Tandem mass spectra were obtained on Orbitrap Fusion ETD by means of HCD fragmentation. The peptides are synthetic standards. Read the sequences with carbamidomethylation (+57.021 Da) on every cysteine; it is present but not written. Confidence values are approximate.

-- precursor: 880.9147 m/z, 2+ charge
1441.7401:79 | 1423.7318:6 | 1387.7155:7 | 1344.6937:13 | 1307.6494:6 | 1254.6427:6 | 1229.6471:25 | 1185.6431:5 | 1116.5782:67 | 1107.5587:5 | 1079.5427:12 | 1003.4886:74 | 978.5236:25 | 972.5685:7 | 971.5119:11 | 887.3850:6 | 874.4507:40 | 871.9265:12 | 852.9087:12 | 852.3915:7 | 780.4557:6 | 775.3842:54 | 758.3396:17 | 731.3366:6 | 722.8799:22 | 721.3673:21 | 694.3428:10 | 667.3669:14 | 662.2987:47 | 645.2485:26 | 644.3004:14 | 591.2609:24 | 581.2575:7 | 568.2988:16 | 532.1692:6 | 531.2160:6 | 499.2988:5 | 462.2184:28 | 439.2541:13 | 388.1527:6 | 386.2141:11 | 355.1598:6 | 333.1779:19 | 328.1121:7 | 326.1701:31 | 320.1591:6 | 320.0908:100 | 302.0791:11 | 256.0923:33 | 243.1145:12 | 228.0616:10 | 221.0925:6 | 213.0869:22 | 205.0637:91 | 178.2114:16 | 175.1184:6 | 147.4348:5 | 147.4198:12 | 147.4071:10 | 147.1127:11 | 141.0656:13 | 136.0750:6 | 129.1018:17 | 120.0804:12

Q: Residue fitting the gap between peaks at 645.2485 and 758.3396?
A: The gap equals 113.0911 and corresponds to leucine or isoleucine (L/I), which has a residue mass of 113.0841.

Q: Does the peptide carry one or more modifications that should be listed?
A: Yes, as follows: oxidation on M1.

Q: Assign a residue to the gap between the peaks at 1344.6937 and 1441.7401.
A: The step is 97.0464; proline (P) has residue mass 97.0528 and matches it.

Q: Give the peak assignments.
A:
129.10 y1-H2O
141.07 b2-CH4SO
147.11 y1
205.06 b2
213.09 internal DP
256.09 b3-CH4SO
302.08 b3-H2O
320.09 b3
326.17 internal PDL
328.11 internal DPD
333.18 y3
439.25 internal PDLL
462.22 y4
532.17 b5
568.30 internal PDLLE
581.26 b6-CH4SO
591.26 y5
645.25 b6
662.30 y6
667.37 internal PDLLEV
694.34 b7-CH4SO
721.37 y13++
758.34 b7
775.38 y7
874.45 y8
887.39 b8
1003.49 y9
1116.58 y10
1229.65 y11
1344.69 y12
1423.73 y13-H2O
1441.74 y13

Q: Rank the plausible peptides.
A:
- M(ox)GDPDLLEVLAEEGEK (99%)

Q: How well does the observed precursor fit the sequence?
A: The error is -2.1 ppm relative to the theoretical m/z of 880.9166.

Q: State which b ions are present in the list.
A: b2, b3, b5, b6, b7 and b8.

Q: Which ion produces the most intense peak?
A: m/z 320.0908 is due to b3, that is, the first 3 residues (MGD), charge 1+.